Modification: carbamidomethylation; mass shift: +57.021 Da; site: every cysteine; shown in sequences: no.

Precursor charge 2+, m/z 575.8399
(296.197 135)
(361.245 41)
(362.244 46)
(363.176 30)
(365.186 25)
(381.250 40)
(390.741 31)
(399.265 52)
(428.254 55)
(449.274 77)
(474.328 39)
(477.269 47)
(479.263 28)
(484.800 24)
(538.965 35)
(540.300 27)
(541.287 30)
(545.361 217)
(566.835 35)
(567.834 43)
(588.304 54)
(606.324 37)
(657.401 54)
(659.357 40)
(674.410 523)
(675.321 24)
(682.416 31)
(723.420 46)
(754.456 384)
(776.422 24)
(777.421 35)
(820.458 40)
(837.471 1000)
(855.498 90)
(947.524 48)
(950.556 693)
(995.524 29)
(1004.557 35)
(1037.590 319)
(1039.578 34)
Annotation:
y6: 837.471
y7: 950.556
y5: 674.410
y8: 1037.590
y4: 545.361
b3-H2O: 296.197
a4: 449.274
b5-H2O: 588.304
b4: 477.269
y2: 361.245
y6-NH3: 820.458
y3: 474.328
b5: 606.324
b8: 1004.557
p-H2O^2: 566.835
Interpretation: LSIYEALK(hib)K (0.85) / none of these (0.15)
Monoisotopic mass: 1149.6645 Da
Backbone bonds with an ion: 8 of 8
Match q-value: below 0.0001
Precursor neutral mass: 1149.665 Da

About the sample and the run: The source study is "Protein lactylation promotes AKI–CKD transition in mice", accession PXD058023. Species sampled: Mus musculus. Recorded for this sample: material: kidney. The peptides come from proteins digested with trypsin. Instrument: timsTOF Pro. Fragment m/z values are singly charged equivalents where a charge could be assigned, and as recorded otherwise.